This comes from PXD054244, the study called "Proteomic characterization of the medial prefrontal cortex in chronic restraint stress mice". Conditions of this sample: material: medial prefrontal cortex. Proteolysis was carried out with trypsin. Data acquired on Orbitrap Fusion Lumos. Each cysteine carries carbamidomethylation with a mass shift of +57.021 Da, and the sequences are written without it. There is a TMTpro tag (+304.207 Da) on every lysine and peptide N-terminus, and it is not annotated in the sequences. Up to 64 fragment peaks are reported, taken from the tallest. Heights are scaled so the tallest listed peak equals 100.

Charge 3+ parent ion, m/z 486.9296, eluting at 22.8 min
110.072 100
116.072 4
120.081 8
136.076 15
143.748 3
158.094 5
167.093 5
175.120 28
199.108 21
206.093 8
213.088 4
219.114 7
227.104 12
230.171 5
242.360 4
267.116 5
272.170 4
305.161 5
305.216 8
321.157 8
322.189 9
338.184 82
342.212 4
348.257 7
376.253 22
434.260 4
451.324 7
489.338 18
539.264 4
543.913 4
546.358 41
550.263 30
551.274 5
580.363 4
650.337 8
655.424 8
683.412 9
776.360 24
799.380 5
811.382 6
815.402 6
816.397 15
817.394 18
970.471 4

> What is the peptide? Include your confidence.
ALGHPEPDYR
Confidence in the match: very strong
Next best: none close

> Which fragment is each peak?
175.120	y1
338.184	y2
550.263	y4
776.360	y6
376.253	b1
489.338	b2
546.358	b3
683.412	b4
342.212	b4^2
158.094	y1-NH3
321.157	y2-NH3
348.257	a1
655.424	a4
199.108	internal-PE-CO
213.088	internal-PD
227.104	internal-PE
110.072	imm. H
136.076	imm. Y
305.216	whole tag

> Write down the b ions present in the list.
b1, b2, b3 and b4.

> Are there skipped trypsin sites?
Zero.

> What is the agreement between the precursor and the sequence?
Error +5.6 ppm vs. calculated m/z 486.9269.

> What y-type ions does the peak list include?
y1, y2, y4 and y6.